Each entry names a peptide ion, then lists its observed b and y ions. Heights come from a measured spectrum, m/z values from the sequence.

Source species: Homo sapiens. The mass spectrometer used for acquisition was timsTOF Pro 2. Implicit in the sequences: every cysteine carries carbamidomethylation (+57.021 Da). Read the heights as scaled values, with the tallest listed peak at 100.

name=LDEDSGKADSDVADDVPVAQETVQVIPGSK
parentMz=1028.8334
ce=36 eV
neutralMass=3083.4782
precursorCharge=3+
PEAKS
291.166 | 54 [y3],
388.219 | 100 [y4],
501.303 | 53 [y5],
560.220 | 20 [b5],
600.372 | 35 [y6],
726.906 | 56 [y14 2+],
728.430 | 68 [y7],
767.313 | 14 [b15 2+],
816.373 | 6 [b8],
816.847 | 75 [b16 2+],
827.499 | 26 [y8],
891.468 | 43 [y17 2+],
914.908 | 16 [b18 2+],
928.546 | 28 [y9],
931.400 | 39 [b9],
950.426 | 47 [b19 2+],
1014.456 | 30 [b20 2+],
1018.432 | 46 [b10],
1034.034 | 15 [y20 2+],
1057.589 | 25 [y10],
1078.977 | 36 [b21 2+],
1129.501 | 46 [b22 2+],
1133.459 | 37 [b11],
1135.063 | 39 [y22 2+],
1170.582 | 24 [y23 2+],
1179.035 | 31 [b23 2+],
1185.647 | 17 [y11],
1243.064 | 28 [b24 2+],
1256.684 | 14 [y12],
1292.599 | 70 [b25 2+],
1349.141 | 99 [b26 2+],
1355.753 | 14 [y13],
1418.592 | 22 [b14],
1452.806 | 15 [y14],
1632.687 | 15 [b16]

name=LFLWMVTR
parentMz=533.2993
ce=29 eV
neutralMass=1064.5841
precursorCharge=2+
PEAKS
261.160 | 73 [b2],
375.235 | 67 [y3],
506.276 | 69 [y4],
560.323 | 86 [b4],
692.355 | 100 [y5],
805.439 | 100 [y6],
952.507 | 12 [y7]

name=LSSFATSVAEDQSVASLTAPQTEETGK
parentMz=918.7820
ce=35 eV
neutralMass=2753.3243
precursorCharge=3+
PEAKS
434.225 | 12 [y4],
435.224 | 47 [b4],
445.217 | 66 [y8 2+],
480.735 | 47 [y9 2+],
506.261 | 34 [b5],
531.259 | 35 [y10 2+],
563.267 | 30 [y5],
587.801 | 27 [y11 2+],
607.309 | 28 [b6],
631.317 | 53 [y12 2+],
664.315 | 19 [y6],
666.836 | 23 [y13 2+],
694.341 | 26 [b7],
759.886 | 31 [y15 2+],
792.373 | 26 [y7],
793.409 | 48 [b8],
823.915 | 44 [y16 2+],
864.446 | 6 [b9],
881.429 | 17 [y17 2+],
889.426 | 100 [y8],
945.950 | 15 [y18 2+],
960.463 | 60 [y9],
981.469 | 39 [y19 2+],
993.489 | 57 [b10],
1031.003 | 33 [y20 2+],
1061.511 | 44 [y10],
1074.519 | 48 [y21 2+],
1108.516 | 5 [b11],
1125.043 | 27 [y22 2+],
1160.561 | 32 [y23 2+],
1174.595 | 29 [y11],
1234.095 | 22 [y24 2+],
1236.574 | 12 [b12],
1261.627 | 26 [y12],
1277.611 | 21 [y25 2+],
1323.606 | 28 [b13],
1332.664 | 24 [y13],
1493.712 | 28 [b15],
1580.744 | 13 [b16]

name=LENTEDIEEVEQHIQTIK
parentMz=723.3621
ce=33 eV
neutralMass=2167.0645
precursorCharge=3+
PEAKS
243.134 | 16 [b2],
357.177 | 27 [b3],
361.245 | 18 [y3],
458.225 | 21 [b4],
489.303 | 23 [y4],
498.777 | 35 [y8 2+],
548.311 | 18 [y9 2+],
587.267 | 10 [b5],
602.387 | 16 [y5],
612.833 | 24 [y10 2+],
677.354 | 46 [y11 2+],
702.294 | 26 [b6],
733.896 | 39 [y12 2+],
739.446 | 5 [y6],
791.410 | 40 [y13 2+],
815.378 | 18 [b7],
840.392 | 27 [b14 2+],
855.931 | 42 [y14 2+],
867.505 | 27 [y7],
906.455 | 13 [y15 2+],
954.945 | 18 [b16 2+],
963.476 | 100 [y16 2+],
996.547 | 4 [y8],
1027.997 | 26 [y17 2+],
1095.616 | 28 [y9],
1172.532 | 9 [b10],
1224.658 | 22 [y10],
1353.701 | 20 [y11],
1466.785 | 27 [y12]

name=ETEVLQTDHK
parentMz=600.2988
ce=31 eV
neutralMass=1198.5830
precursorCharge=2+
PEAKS
284.172 | 46 [y2],
360.140 | 22 [b3],
399.199 | 17 [y3],
459.209 | 37 [b4],
500.246 | 65 [y4],
572.293 | 14 [b5],
628.305 | 85 [y5],
700.351 | 13 [b6],
741.389 | 100 [y6],
801.399 | 12 [b7],
840.457 | 53 [y7],
916.426 | 24 [b8],
969.500 | 21 [y8],
1053.485 | 8 [b9],
1070.548 | 13 [y9]

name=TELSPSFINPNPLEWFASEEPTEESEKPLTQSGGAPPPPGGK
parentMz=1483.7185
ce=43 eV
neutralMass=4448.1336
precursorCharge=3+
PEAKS
344.182 | 100 [b3],
649.367 | 94 [y7],
875.451 | 34 [b8],
989.494 | 49 [b9]

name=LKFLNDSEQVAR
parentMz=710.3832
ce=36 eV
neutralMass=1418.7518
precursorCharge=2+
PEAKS
242.186 | 44 [b2],
345.224 | 33 [y3],
389.255 | 100 [b3],
473.283 | 41 [y4],
502.339 | 52 [b4],
602.326 | 63 [y5],
616.382 | 8 [b5],
689.358 | 72 [y6],
731.409 | 15 [b6],
804.385 | 33 [y7],
818.441 | 35 [b7],
918.428 | 19 [y8],
947.483 | 15 [b8],
1031.512 | 20 [y9],
1178.580 | 28 [y10]

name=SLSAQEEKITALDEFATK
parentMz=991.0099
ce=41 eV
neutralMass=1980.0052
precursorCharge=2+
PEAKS
248.160 | 37 [y2],
319.198 | 100 [y3],
359.193 | 42 [b4],
466.266 | 53 [y4],
487.251 | 46 [b5],
595.309 | 38 [y5],
616.294 | 42 [b6],
710.336 | 64 [y6],
745.336 | 39 [b7],
823.420 | 38 [y7],
873.431 | 19 [b8],
894.457 | 75 [y8],
986.515 | 9 [b9],
995.504 | 22 [y9],
1108.589 | 20 [y10],
1158.600 | 18 [b11],
1236.683 | 32 [y11],
1271.684 | 19 [b12],
1365.726 | 20 [y12]

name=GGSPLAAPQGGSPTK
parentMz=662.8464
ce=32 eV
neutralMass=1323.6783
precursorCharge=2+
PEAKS
299.135 | 31 [b4],
345.213 | 47 [y3],
412.219 | 33 [b5],
483.256 | 31 [b6],
489.267 | 27 [y5],
546.288 | 57 [y6],
554.293 | 100 [b7],
674.347 | 34 [y7],
771.400 | 90 [y8],
779.405 | 12 [b9],
836.426 | 8 [b10],
842.437 | 84 [y9],
893.448 | 25 [b11],
913.474 | 48 [y10],
980.480 | 24 [b12],
1026.558 | 37 [y11],
1077.532 | 30 [b13],
1123.611 | 19 [y12]

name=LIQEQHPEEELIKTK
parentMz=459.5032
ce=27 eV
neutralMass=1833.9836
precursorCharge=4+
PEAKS
248.160 | 34 [y2],
355.234 | 33 [b3],
376.255 | 36 [y3],
488.248 | 70 [b8 2+],
489.340 | 58 [y4],
543.806 | 68 [y9 2+],
602.424 | 100 [y5],
612.335 | 39 [b5],
617.291 | 40 [b10 2+],
676.364 | 43 [y11 2+],
730.375 | 16 [b12 2+],
731.466 | 53 [y6],
740.886 | 91 [y12 2+],
804.915 | 53 [y13 2+],
860.509 | 41 [y7],
989.551 | 40 [y8],
1086.604 | 37 [y9],
1104.532 | 8 [b9],
1223.663 | 7 [y10],
1233.575 | 45 [b10]